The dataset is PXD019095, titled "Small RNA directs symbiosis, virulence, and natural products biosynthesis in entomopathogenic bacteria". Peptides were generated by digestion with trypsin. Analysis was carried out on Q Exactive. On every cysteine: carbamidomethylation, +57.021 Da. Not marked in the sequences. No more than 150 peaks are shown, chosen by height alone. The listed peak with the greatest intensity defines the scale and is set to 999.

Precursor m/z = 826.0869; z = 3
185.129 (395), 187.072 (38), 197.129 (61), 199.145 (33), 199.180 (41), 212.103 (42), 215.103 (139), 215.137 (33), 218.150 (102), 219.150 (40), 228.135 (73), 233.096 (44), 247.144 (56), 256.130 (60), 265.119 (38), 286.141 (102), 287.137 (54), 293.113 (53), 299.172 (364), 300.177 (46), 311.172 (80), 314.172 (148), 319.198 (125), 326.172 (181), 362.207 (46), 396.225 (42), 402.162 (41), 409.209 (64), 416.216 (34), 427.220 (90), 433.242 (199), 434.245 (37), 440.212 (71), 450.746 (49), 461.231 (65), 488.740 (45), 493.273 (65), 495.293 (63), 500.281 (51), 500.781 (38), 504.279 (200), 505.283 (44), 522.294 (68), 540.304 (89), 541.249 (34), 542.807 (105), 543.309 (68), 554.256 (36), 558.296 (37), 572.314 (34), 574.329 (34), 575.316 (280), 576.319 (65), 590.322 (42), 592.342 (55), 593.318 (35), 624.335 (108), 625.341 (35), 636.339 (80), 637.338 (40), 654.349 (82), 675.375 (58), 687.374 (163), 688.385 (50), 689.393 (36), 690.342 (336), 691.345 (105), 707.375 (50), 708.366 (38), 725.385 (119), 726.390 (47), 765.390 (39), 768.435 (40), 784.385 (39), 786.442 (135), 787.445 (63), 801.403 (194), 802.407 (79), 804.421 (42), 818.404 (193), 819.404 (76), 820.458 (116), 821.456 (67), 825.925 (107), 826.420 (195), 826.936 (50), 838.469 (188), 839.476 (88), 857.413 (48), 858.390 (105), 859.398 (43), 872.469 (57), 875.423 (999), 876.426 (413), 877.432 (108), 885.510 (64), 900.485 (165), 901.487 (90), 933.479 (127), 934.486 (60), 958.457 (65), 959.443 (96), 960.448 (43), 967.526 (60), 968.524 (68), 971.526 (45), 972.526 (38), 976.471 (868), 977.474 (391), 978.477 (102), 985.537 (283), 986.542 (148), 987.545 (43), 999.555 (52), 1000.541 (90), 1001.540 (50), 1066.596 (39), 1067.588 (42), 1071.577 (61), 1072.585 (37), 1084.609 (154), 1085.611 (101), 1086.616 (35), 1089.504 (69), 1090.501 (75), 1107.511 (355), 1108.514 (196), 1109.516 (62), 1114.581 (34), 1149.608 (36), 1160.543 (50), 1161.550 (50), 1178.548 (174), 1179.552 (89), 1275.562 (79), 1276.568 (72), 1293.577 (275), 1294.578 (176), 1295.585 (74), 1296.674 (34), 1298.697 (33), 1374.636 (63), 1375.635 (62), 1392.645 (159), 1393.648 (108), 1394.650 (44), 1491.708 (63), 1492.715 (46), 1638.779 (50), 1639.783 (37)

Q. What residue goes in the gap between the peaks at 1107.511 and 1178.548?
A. The peaks are 71.037 apart, matching alanine (A) with residue mass 71.037.

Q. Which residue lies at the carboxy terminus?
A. Residue: lysine (K).

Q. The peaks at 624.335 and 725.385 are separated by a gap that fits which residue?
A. Gap 101.050: threonine (T), residue mass 101.048.

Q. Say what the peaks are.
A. 218.150 y2 +AK, 319.198 y3 +T, 433.242 y4 +N, 504.279 y5 +A, 575.316 y6 +A, 690.342 y7 +D, 818.404 y8 +Q, 875.423 y9 +G, 976.471 y10 +T, 488.740 y10++, 1107.511 y11 +M, 554.256 y11++, 1178.548 y12 +A, 1293.577 y13 +D, 1392.645 y14 +V, 1491.708 y15 +V, 1638.779 y16 +F, 802.407 y23+++, 185.129 b2 +AI, 299.172 b3 +N, 396.225 b4 +P, 495.293 b5 +V, 624.335 b6 +E, 725.385 b7 +T, 838.469 b8 +L, 985.537 b9 +F, 1084.609 b10 +V, 1298.697 b12 +VD, 416.216 y4-NH3, 857.413 y9-H2O, 858.390 y9-NH3, 958.457 y10-H2O, 959.443 y10-NH3, 1160.543 y12-H2O, 1275.562 y13-H2O, 1374.636 y14-H2O, 707.375 b7-H2O, 820.458 b8-H2O, 967.526 b9-H2O, 1066.596 b10-H2O, 1067.588 b10-NH3, 187.072 int DA, 197.129 int PV, 199.145 int VV, 212.103 int NP, 215.103 int VD, 215.137 int TL, 219.150 int FV-CO, 228.135 int IN, 233.096 int MT, 247.144 int FV, 286.141 int VDA, 287.137 int TGQ, 311.172 int NPV, 314.172 int VVD, 326.172 int PVE, 362.207 int TLF, 402.162 int TGQD, 427.220 int PVET, 440.212 int NPVE, 540.304 int PVETL, 687.374 int PVETLF, 300.177 b3 isotope, 434.245 y4 isotope, 505.283 y5 isotope, 576.319 y6 isotope, 625.341 b6 isotope, 688.385 int PVETLF isotope, 689.393 int PVETLF 2nd isotope, 691.345 y7 isotope, 726.390 b7 isotope, 819.404 y8 isotope, 821.456 b8-H2O isotope, 839.476 b8 isotope, 859.398 y9-NH3 isotope, 876.426 y9 isotope, 877.432 y9 2nd isotope, 960.448 y10-NH3 isotope, 968.524 b9-H2O isotope, 977.474 y10 isotope, 978.477 y10 2nd isotope, 986.542 b9 isotope, 987.545 b9 2nd isotope, 1085.611 b10 isotope, 1086.616 b10 2nd isotope, 1108.514 y11 isotope, 1109.516 y11 2nd isotope, 1161.550 y12-H2O isotope, 1179.552 y12 isotope, 1276.568 y13-H2O isotope, 1294.578 y13 isotope, 1295.585 y13 2nd isotope, 1375.635 y14-H2O isotope, 1393.648 y14 isotope, 1394.650 y14 2nd isotope, 1492.715 y15 isotope, 1639.783 y16 isotope

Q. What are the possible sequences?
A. AINPVETLFVVDAMTGQDAANTAK
ID confidence: confident, 99%